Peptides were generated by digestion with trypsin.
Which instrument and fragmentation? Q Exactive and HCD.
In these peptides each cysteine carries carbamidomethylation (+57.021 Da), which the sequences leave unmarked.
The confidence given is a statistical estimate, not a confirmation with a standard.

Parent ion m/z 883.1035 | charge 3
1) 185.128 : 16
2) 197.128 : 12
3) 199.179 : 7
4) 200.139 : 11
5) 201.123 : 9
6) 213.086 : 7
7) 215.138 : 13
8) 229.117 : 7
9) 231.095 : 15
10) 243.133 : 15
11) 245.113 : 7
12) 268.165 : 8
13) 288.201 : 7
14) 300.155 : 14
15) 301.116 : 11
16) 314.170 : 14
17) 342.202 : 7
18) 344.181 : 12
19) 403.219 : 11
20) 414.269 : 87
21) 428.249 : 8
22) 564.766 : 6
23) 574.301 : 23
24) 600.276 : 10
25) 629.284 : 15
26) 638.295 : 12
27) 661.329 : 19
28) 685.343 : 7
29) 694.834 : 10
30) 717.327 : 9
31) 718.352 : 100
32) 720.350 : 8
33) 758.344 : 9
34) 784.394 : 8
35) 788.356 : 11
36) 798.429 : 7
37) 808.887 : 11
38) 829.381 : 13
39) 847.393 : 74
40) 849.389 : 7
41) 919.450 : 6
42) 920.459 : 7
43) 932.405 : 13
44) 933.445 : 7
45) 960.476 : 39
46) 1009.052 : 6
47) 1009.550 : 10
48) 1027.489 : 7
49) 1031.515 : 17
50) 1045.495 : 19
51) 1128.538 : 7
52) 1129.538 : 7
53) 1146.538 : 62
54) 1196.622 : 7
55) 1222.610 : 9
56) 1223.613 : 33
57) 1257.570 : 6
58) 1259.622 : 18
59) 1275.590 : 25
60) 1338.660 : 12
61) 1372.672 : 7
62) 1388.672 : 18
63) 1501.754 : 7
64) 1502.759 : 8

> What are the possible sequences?
AKIDCEAGSITELIDALEGSCPGIK [high, 99%]

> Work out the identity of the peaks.
mz,ion
185.128,int(AL)
197.128,int(IT-H2O)
200.139,b_2
201.123,int(SI)
213.086,int(TE-H2O)
215.138,int(IT)
229.117,int(ID)
231.095,int(TE)
243.133,int(EL)
268.165,int(PGI)
300.155,int(IDA)
314.170,int(ALE)
342.202,int(LID)
344.181,int(ITE)
414.269,y_4
428.249,b_4
564.766,b_11-H2O++
574.301,y_5
629.284,b_12-H2O++
638.295,b_12++
661.329,y_6
694.834,b_13++
717.327,b_6
718.352,y_7
788.356,b_7
808.887,b_15++
829.381,y_8-H2O
847.393,y_8
932.405,b_9
960.476,y_9
1027.489,b_10-H2O
1031.515,y_10
1045.495,b_10
1128.538,b_11-H2O
1129.538,b_11-H2O iso1
1146.538,b_11
1257.570,b_12-H2O
1259.622,y_12
1275.590,b_12
1388.672,b_13
1501.754,b_14
1502.759,b_14 iso1

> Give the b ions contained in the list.
b2, b4, b6, b7, b9, b10, b11, b12, b13, b14 and b15.

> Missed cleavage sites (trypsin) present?
1 in total, after K2.

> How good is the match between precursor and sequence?
The error is +0.2 ppm relative to the theoretical m/z of 883.1033.

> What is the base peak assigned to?
At m/z 718.352 the ion is y_7, which denotes the last 7 residues (GSCPGIK), charge 1+.